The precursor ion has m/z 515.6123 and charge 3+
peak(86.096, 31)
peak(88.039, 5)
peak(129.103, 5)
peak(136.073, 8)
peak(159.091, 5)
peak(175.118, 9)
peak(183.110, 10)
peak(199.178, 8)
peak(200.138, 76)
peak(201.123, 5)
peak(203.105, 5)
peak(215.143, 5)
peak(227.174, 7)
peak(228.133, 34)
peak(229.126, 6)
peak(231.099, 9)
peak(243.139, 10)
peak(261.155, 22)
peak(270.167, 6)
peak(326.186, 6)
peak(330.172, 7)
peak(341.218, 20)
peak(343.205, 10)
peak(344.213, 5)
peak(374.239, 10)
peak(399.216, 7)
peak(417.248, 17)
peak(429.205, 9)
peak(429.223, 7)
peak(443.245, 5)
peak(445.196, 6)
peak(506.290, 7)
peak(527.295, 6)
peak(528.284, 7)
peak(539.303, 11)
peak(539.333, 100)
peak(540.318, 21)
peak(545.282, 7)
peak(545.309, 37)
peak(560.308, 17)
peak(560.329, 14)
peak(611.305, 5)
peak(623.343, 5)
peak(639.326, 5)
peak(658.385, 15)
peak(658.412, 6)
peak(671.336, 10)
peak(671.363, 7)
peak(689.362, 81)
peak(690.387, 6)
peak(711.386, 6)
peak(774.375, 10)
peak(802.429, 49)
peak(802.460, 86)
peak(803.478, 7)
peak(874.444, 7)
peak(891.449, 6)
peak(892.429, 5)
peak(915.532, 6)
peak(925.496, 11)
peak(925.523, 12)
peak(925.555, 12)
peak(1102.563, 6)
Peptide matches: {"TEVLSEDLLQIER": 0.99}
Chemical formula: C66H113N17O25 | Theoretical neutral mass: 1543.8094 Da | Precursor error: +3.7 ppm | Explained intensity: 16% | Bonds covered: 7 of 12 | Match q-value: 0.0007 | Protein: Rho GTPase-activating protein 17 (ARHGAP17, Q68EM7) | Location: 22-34 | Order not shown by the fragments: T1-E2, S5-L8, I11-E12
Fragment annotation: 545.309 y4, 86.096 imm. L/I, 417.248 y3, 658.385 y5, 231.099 b2, 175.118 y1, 330.172 b3, 528.284 y4-NH3, 527.295 y4-H2O, 1102.563 y9, 203.105 a2, 88.039 imm. D, 443.245 b4

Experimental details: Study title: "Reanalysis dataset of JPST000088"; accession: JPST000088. Organism(s): Homo sapiens. Peptides were generated by digestion with trypsin. Acquisition instrument: TripleTOF 5600.